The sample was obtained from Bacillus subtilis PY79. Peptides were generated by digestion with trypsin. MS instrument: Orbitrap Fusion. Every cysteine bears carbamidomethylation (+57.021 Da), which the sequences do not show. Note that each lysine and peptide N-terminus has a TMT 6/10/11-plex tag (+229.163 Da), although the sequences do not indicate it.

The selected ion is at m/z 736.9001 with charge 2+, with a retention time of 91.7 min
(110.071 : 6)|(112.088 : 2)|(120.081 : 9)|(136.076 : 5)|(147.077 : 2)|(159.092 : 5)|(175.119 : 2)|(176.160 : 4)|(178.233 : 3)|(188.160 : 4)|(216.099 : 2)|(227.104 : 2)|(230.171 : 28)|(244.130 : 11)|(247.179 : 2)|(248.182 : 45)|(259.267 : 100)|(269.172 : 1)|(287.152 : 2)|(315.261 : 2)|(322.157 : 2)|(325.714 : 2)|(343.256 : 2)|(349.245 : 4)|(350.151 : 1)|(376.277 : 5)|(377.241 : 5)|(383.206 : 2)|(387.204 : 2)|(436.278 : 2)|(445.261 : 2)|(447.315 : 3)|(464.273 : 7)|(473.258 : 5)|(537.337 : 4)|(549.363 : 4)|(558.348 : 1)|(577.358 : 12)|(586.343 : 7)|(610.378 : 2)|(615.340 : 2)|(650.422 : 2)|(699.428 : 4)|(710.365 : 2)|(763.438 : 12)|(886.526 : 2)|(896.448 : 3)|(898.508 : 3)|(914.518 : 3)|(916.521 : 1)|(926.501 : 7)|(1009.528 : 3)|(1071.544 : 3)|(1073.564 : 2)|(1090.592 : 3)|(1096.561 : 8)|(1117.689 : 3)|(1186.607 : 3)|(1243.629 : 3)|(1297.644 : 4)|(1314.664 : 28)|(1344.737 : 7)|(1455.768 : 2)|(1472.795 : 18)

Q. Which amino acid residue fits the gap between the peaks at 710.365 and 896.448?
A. Delta = 186.083; match: tryptophan (W) (residue mass 186.079).

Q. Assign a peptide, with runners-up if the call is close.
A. FSLWYFRPQ - near certain

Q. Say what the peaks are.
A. tag ion 230.171 | p 1472.795 | b4 763.438 | b3 577.358 | y2 244.130 | imm. F 120.081 | y8 1096.561 | b5 926.501 | b2 464.273 | imm. W 159.092 | imm. Y 136.076 | b1 377.241 | a3 549.363 | a1 349.245 | y6 896.448 | a5 898.508 | y7 1009.528 | y3-NH3 383.206 | y1 147.077 | b7^2 615.340 | int SLW 387.204 | a2 436.278 | y2-NH3 227.104 | b6 1073.564 | y5 710.365 | imm. R-NH3 112.088

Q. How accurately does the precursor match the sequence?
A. The theoretical m/z is 736.8980, which gives an error of +2.8 ppm.

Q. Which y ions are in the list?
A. y1, y2, y5, y6, y7 and y8.

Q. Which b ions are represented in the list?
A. b1, b2, b3, b4, b5, b6 and b7.

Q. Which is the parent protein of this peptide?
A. Cell wall hydrolase CwlJ (cwlJ, P42249), residues 98 to 106.